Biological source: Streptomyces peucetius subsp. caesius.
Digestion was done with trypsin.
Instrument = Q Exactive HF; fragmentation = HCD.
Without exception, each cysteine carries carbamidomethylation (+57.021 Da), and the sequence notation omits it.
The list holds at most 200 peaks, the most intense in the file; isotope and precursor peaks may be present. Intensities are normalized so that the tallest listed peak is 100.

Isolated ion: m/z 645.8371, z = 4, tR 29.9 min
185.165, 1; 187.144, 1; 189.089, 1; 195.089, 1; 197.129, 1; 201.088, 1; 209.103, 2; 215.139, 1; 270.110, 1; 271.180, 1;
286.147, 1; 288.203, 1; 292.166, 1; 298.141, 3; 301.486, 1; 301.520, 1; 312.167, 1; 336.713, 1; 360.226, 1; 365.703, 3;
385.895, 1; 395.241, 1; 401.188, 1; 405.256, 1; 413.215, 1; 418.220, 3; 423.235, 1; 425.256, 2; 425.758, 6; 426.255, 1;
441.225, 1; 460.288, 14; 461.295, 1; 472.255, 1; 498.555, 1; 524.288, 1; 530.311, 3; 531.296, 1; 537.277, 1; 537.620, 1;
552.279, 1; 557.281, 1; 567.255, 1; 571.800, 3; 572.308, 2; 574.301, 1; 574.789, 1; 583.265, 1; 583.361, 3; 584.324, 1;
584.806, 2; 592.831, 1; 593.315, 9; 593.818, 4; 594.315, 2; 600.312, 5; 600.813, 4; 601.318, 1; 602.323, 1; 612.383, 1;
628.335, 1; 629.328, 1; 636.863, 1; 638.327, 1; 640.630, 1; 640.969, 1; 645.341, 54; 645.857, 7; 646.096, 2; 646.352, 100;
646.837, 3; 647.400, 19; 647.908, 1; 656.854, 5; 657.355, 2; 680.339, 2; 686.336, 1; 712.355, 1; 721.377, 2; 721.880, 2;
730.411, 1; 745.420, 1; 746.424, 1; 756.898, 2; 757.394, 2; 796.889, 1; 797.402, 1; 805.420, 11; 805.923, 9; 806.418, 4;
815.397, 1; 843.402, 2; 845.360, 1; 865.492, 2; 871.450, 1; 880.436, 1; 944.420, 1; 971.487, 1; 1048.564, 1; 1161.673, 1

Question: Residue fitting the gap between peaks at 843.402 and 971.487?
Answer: The residue matching the gap of 128.085 is lysine (K), residue mass 128.095.

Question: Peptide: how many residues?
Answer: It has 23 residues.

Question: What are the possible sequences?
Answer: {"LTAHEQYKPAEIGPTVDENGVRR": "confident, 99%"}

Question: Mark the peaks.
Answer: y6++ 365.703 | y10++ 571.800 | y11++ 600.312 | y12++ 656.854 | y13++ 721.377 | y14++ 756.898 | y15++ 805.420 | y15+++ 537.277 | b2 215.139 | b4 423.235 | b5 552.279 | b6 680.339 | b7 843.402 | b8 971.487 | y5-NH3 584.324 | b2-H2O 197.129 | a2 187.144 | a4 395.241 | a5 524.288 | int PAE 298.141 | y11++ 13C 600.813 | y11++ 13C2 601.318 | y12++ 13C 657.355 | y13++ 13C 721.880 | y14++ 13C 757.394 | y15++ 13C 805.923 | y15++ 13C2 806.418

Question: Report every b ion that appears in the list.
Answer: b2, b4, b5, b6, b7 and b8.